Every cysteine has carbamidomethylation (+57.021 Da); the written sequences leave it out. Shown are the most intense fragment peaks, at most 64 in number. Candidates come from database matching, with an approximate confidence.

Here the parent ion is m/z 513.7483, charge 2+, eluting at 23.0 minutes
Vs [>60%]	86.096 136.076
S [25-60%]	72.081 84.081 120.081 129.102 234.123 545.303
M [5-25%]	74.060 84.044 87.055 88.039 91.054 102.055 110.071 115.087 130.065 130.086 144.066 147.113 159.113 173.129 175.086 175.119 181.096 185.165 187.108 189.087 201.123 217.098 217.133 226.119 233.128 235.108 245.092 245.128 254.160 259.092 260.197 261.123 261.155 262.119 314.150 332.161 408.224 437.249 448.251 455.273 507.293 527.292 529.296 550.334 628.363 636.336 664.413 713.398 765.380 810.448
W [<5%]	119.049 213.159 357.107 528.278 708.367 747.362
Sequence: NFEEVFNK
How sure: 99%
Modifications: none; Monoisotopic mass: 1025.4818 Da; Mass error: +0.2 ppm; Share of listed intensity explained: 34%; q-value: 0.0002; Precursor neutral mass: 1025.482 Da; Stretches of unproven order: N1-F2
Matched peaks: 72.081 -> imm V, 84.044 -> imm E-H2O, 84.081 -> imm K-NH3, 87.055 -> a1, 102.055 -> imm E, 120.081 -> imm F, 129.102 -> y1-H2O, 130.086 -> y1-NH3, 147.113 -> y1, 234.123 -> a2, 245.092 -> b2-NH3, 261.155 -> y2, 262.119 -> b2, 408.224 -> y3, 507.293 -> y4, 636.336 -> y5, 747.362 -> y6-H2O, 765.380 -> y6
Probable co-eluting peptide: DTPYLYVR (2+), giving 175.119 -> y1, 437.249 -> y3, 550.334 -> y4, 713.398 -> y5, 810.448 -> y6

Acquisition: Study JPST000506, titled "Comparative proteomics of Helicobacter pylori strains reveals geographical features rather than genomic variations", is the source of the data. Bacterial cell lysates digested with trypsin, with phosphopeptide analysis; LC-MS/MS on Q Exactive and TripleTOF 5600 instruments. Sample details: organism: Helicobacter pylori. The protease used was trypsin.